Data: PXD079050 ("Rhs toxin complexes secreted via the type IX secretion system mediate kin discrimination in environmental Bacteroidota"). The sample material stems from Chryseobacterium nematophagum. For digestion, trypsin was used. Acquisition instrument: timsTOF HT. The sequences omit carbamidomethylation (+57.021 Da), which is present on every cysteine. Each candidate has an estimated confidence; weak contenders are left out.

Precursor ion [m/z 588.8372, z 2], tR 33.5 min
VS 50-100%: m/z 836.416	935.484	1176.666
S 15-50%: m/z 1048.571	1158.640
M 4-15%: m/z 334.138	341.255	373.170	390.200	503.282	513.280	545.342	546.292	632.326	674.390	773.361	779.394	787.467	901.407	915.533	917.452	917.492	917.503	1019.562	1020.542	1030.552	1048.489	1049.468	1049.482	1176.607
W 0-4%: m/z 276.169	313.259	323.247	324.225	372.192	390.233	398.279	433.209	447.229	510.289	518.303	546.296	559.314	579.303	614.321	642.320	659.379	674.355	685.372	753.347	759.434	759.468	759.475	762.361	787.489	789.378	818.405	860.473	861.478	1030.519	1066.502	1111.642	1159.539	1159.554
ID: KLVGFELQDK (prob. 0.99)
Modifications: none
Formula: C54H89N13O16
Matched intensity: 69%
Cleavages seen: 9 of 9
From protein: Aminomethyltransferase (gcvT, A0A3M7LE30)
Organism: Chryseobacterium nematophagum
Order taken from the database: none
Fragment matches: a3 313.259; b3-H2O 323.247; b3-NH3 324.225; internal GFE 334.138; b3 341.255; y3-H2O 372.192; y3-NH3 373.170; y3 390.200; b4 398.279; internal VGFE 433.209; y4 503.282; b5 545.342; y5-H2O 614.321; y5 632.326; b6 674.390; a7 759.475; y6-NH3 762.361; y6 779.394; b7 787.467; y7-H2O 818.405; y7 836.416; b8 915.533; y8 935.484; b9 1030.552; y9 1048.571; parent 1176.666